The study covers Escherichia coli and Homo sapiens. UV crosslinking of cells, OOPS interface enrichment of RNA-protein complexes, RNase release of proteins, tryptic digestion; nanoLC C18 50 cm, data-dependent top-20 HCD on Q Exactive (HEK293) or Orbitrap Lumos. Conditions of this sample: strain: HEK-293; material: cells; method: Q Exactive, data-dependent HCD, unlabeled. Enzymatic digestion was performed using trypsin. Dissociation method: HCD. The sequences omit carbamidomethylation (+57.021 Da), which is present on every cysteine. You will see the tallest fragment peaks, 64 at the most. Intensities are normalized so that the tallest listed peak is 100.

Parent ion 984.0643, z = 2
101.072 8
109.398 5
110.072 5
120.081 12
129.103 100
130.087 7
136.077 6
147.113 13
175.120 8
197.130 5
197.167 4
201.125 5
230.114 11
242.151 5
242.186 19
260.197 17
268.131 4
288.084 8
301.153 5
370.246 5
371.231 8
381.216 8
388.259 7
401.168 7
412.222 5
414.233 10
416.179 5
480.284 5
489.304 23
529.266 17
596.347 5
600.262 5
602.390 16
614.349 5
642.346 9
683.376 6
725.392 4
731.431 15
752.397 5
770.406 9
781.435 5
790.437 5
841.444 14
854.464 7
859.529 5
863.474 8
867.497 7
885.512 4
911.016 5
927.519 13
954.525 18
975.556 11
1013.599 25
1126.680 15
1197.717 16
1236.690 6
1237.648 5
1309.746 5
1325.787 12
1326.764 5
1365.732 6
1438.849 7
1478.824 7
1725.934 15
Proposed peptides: no peptide assigned
Measured neutral mass: 1966.114 Da